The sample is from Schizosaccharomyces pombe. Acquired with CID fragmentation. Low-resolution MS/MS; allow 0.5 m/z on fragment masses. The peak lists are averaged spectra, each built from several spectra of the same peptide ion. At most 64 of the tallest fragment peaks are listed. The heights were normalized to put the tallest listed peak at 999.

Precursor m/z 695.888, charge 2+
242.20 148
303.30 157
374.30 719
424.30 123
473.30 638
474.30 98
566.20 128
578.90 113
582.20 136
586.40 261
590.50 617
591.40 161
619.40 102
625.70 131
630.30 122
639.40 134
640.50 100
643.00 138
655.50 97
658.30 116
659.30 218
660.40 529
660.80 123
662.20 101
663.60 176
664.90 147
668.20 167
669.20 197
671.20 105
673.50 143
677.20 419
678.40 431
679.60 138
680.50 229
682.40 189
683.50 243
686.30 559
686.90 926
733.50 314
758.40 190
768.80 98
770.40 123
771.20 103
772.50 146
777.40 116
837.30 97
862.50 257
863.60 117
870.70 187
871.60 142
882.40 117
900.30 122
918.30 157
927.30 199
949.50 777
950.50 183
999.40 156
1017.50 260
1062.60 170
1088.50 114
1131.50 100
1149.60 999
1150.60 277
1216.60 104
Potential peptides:
  IQSISEFLVAQR - very strong, 99%
Formula: C62H103N17O19
Calculated monoisotopic mass: 1389.7616 Da
Backbone bonds with an ion: 11 of 11
Taxon: Schizosaccharomyces pombe
What each peak is:
y2 +QR	303.30
y3 +A	374.30
y4 +V	473.30
y5 +L	586.40
y6 +F	733.50
y7 +E	862.50
y8 +S	949.50
y9 +I	1062.60
y10 +S	1149.60
y11²⁺ +Q	639.40
b2 +IQ	242.20
b6	658.30
b9 +FLV	1017.50
b10 +A	1088.50
b11 +Q	1216.60
b4-H2O	424.30
a7	777.40
prec-H2O²⁺	686.90
y4+i	474.30
y7+i	863.60
y8+i	950.50
y10+i	1150.60